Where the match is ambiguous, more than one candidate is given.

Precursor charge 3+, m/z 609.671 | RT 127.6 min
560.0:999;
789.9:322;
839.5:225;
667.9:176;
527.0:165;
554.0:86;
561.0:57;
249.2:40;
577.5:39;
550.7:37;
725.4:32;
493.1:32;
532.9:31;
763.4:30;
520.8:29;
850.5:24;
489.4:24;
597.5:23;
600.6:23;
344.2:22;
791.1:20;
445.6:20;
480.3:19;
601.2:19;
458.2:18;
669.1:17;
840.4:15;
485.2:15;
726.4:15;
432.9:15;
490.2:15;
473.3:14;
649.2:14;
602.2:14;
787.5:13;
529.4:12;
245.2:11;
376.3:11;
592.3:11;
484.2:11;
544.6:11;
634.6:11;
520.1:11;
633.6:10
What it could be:
- [+229.1629]-FLSGETLK[+229.1629]DEVM (confidence 99%)
PTMs: a TMT 6/10/11-plex tag on the N-terminus and a TMT 6/10/11-plex tag on K8 | Formula: C76[13C]8H137N15[15N]2O25S | Explained intensity: 36% | Bond coverage: 8 of 11 | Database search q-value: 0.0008 | Protein match: Small ribosomal subunit protein uS5 (PAPYR_3438, A0ABQ9YN29) | Position in protein: 87-98 | Precursor neutral mass: 1825.991 Da | Cleavage: one end was not made by the enzyme
Matched peaks:
ion	m/z
y2	249.2
b7^2+	489.4
y4	493.1
y7^2+	532.9
b3	577.5
y8^2+	597.5
b8^2+	667.9
b9^2+	725.4
b5	763.4
b10^2+	789.9
b11^2+	839.5
y5	850.5

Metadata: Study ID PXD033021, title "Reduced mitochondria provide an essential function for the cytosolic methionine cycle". Organism(s): Paratrimastix pyriformis. Proteins were proteolysed with trypsin. MS instrument: Orbitrap Fusion | fragmentation: CID. Fragment m/z values are accurate only to about 0.5.